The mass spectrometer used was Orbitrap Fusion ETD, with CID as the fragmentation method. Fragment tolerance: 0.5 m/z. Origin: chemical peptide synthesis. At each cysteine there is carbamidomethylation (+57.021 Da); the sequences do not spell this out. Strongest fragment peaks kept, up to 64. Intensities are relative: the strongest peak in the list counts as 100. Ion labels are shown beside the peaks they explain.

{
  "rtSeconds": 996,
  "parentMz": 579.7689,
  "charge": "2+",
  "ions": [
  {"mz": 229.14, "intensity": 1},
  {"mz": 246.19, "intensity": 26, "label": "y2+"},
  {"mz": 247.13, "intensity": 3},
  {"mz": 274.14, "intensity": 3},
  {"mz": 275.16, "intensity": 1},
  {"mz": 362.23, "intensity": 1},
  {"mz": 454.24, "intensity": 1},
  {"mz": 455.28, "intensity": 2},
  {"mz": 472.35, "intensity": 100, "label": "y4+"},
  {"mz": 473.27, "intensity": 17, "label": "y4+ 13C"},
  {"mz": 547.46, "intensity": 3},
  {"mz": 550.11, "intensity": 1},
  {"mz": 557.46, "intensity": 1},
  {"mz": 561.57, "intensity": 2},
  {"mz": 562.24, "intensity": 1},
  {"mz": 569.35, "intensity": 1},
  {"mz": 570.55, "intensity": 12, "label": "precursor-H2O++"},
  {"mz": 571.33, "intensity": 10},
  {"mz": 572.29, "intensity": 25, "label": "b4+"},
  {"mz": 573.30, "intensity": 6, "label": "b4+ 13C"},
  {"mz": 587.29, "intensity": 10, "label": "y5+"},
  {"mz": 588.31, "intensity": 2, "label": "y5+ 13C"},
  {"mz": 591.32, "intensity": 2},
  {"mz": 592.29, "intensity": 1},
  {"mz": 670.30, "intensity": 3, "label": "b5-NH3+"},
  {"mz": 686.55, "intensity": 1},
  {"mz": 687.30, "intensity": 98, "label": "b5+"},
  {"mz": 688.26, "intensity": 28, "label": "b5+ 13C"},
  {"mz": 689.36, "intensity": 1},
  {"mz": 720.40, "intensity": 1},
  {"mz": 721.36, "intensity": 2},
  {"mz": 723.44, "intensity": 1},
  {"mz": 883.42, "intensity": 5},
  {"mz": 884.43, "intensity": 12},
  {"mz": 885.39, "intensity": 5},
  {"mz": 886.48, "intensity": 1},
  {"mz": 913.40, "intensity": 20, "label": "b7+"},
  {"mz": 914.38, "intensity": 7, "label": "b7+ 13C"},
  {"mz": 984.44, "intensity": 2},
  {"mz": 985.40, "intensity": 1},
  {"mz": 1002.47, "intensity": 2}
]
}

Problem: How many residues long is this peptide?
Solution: 9 amino acid residues.

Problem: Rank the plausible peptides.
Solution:
1. RWNDDPEAR (almost certain)

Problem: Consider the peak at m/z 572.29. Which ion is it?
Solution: The ion observed at m/z 572.29 is b4+. It represents the first 4 residues (RWND), charge 1+.

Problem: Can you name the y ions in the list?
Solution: y2, y4 and y5.

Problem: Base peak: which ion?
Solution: Peak m/z 472.35 -> y4+: the last 4 residues (PEAR), charge 1+.

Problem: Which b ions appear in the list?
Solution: b4, b5 and b7.